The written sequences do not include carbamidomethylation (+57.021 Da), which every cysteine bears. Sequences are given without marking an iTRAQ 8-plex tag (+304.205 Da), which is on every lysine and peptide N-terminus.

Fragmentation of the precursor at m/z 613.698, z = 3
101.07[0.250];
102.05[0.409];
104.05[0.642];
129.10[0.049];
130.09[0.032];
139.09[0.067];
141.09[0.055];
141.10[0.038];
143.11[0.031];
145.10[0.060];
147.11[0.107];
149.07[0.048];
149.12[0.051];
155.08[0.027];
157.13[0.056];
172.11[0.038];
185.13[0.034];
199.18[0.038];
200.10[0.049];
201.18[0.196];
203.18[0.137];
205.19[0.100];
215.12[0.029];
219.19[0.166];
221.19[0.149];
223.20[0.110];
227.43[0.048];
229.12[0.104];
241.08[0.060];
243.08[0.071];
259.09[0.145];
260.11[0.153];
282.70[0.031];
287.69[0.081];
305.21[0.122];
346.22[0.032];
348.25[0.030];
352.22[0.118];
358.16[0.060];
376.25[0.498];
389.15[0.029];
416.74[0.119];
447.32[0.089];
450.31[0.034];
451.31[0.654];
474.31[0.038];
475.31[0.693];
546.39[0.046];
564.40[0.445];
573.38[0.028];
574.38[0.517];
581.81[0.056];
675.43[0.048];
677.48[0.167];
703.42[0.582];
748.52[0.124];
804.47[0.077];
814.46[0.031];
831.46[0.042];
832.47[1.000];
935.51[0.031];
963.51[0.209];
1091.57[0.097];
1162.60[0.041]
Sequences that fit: {"AVVEEMQALLK": "confident"}
Modified residues: only the fixed ones; Chemical formula: C68[13C]14H143N19[15N]2O23S; Theoretical neutral mass: 1838.0797 Da; Share of listed intensity explained: 78%; Bond coverage: 10 of 10; Neutral mass: 1838.072 Da; Residues the ladder does not order: none
Marked peaks: Imm-Q at 101.07, Imm-E at 102.05, Imm-M at 104.05, internal-AL-CO at 157.13, internal-QA-CO at 172.11, internal-AL at 185.13, internal-QA at 200.10, internal-VE at 229.12, internal-EE-H2O at 241.08, internal-EE at 259.09, internal-MQ at 260.11, y2^2 at 282.70, tag ion at 305.21, a1 at 348.25, internal-VEE at 358.16, b1 at 376.25, internal-EMQ at 389.15, a2 at 447.32, y1 at 451.31, b2 at 475.31, a3 at 546.39, y2 at 564.40, b3 at 574.38, a4 at 675.43, y3 at 677.48, b4 at 703.42, y4 at 748.52, a5 at 804.47, b5-H2O at 814.46, b5 at 832.47, a6 at 935.51, b6 at 963.51, b7 at 1091.57, b8 at 1162.60

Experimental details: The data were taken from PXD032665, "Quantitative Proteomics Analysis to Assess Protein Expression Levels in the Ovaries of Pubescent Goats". Source species: Capra hircus. The sample: strain: Anhui white goat; material: ovary; itraq mix: prepubertal and pubertal ovaries. Protease for the digest: trypsin. Which instrument? Q Exactive HF.